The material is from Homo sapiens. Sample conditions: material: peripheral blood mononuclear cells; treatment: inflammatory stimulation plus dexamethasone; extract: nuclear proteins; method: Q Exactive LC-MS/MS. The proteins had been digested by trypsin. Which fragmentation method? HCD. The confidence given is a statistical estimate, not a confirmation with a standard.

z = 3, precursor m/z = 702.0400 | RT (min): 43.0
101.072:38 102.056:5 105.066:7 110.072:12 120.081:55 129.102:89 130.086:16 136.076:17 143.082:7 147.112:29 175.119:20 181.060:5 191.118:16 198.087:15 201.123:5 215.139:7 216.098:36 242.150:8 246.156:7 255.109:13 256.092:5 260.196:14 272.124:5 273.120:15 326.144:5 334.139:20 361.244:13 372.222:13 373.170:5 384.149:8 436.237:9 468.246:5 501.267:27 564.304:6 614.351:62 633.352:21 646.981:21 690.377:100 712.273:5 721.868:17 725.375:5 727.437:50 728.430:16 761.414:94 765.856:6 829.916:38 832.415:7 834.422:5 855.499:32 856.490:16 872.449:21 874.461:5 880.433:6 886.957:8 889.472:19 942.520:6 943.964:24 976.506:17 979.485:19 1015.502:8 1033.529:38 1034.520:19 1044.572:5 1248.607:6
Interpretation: KTAAELLQSQGSQAGGSQTLK as its M+1 isotope, 0.90
Modifications: none | Monoisotopic mass: 2102.0968 Da | Measured neutral mass: 2103.098 Da (M+1 peak)
Matched peaks: 101.072 imm(Q); 102.056 imm(E); 129.102 y1-H2O; 130.086 y1-NH3; 143.082 internal AA; 147.112 y1; 198.087 internal QS-H2O; 215.139 internal TL; 216.098 internal QS; 242.150 internal LQ; 255.109 internal SQG-H2O; 260.196 y2; 272.124 internal AAE; 273.120 internal SQG; 361.244 y3; 372.222 b4; 373.170 internal TAAE; 436.237 y9-H2O++; 501.267 b5; 564.304 b11++; 614.351 b6; 633.352 y6; 690.377 y7; 727.437 b7; 761.414 y8; 855.499 b8; 872.449 y9-NH3; 889.472 y9; 942.520 b9; 976.506 y10; 979.485 y20-NH3++; 1015.502 y11-H2O; 1033.529 y11; 1248.607 y13